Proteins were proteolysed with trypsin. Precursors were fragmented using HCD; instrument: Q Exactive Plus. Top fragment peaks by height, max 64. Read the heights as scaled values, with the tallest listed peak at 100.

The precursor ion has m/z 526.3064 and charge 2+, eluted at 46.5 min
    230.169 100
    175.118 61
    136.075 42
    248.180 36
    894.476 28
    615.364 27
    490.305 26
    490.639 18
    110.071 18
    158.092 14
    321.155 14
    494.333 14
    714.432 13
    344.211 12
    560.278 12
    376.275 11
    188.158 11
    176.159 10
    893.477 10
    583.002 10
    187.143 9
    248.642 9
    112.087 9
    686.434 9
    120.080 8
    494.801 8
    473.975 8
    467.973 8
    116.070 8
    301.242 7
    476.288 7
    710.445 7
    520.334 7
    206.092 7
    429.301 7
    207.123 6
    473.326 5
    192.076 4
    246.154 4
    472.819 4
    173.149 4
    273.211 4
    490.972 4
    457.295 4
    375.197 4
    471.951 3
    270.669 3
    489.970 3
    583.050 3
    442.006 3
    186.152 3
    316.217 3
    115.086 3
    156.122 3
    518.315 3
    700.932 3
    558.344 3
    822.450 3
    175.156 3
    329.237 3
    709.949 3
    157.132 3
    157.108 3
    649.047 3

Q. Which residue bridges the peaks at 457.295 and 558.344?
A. The difference is 101.049, which corresponds to threonine (T), residue mass 101.048.

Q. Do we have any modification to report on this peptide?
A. Yes. To be listed: a TMT 6/10/11-plex tag on the N-terminus.

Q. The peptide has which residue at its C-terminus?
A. R, that is, arginine.

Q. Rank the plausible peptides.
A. [TMT6plex]-NLTGVYR
Certainty: 95%

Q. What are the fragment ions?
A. 112.087 -> imm R-NH3, 136.075 -> imm Y, 157.108 -> y1-H2O, 158.092 -> y1-NH3, 175.118 -> y1, 230.169 -> whole tag, 316.217 -> a1, 321.155 -> y2-NH3, 344.211 -> b1, 429.301 -> a2, 457.295 -> b2, 558.344 -> b3, 615.364 -> b4, 686.434 -> a5, 714.432 -> b5

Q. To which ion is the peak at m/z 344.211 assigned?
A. The peak at m/z 344.211 is b1: the first residue (N), charge 1+.

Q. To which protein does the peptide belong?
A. Insulin receptor substrate 2 (Irs2, P81122), residues 209 to 215.